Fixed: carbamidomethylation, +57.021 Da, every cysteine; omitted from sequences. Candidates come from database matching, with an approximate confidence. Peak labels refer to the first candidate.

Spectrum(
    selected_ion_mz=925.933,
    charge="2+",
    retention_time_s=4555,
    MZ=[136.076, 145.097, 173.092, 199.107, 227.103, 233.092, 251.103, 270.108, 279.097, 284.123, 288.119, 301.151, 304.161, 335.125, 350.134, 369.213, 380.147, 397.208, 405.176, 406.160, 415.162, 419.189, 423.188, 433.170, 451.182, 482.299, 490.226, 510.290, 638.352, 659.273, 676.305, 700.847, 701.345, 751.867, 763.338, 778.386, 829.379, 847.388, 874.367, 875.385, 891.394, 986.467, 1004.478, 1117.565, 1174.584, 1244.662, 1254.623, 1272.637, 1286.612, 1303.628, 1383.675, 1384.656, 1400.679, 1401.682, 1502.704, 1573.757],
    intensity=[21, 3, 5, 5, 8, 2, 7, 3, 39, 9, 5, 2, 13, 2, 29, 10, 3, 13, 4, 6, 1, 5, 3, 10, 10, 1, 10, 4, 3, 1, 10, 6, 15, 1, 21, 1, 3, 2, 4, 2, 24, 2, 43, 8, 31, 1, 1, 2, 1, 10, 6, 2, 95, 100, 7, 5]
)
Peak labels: 1401.682 y12+i, 1400.679 y12, 1004.478 y8, 279.097 b2, 1174.584 y10, 350.134 b3, 891.394 y7, 136.076 Y immonium, 763.338 y6, 304.161 y2, 397.208 int(PEGI), 433.170 b4-H2O, 1303.628 y11, 676.305 y5, 490.226 y4, 451.182 b4, 284.123 int(PEG), 227.103 int(PE), 1117.565 y9, 251.103 a2, 700.847 y12^2, 173.092 int(AT), 199.107 int(TP), 419.189 y3, 288.119 int(DAT), 510.290 int(PEGII), 874.367 y7-NH3, 270.108 int(DAT-H2O), 423.188 a4, 638.352 int(PEGIIQ), 829.379 b8-H2O, 145.097 int(AT-CO), 986.467 y8-H2O, 847.388 b8, 1286.612 y11-NH3, 659.273 b6-H2O
Sequences that fit:
- YDATPEGIIQSWADRE	very high, 99%
PTMs: none
Elemental formula: C81H119N21O29
Theoretical neutral mass: 1849.8483 Da
Bond coverage: 13 of 15
Source protein: Dipeptidyl peptidase 3 (SMACR_04358, A0A8S9A2N1)
Protein positions: 755-770
Taxon: Sordaria macrospora
Residues whose order the peaks leave open: Y1-D2, R15-E16

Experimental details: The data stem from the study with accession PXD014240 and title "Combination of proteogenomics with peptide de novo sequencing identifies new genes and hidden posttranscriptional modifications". The sample is from Sordaria macrospora. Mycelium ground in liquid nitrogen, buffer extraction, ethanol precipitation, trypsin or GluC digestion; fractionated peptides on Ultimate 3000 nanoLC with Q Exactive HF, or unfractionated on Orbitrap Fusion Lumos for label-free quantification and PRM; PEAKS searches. Recorded for this sample: strain: R19027 (wild type); genotype: wild type; genome: PRJNA391581; material: mycelium; time: 7 days; medium: BMM liquid medium; method: trypsin digestion, pH 8. The peptides come from proteins digested with trypsin.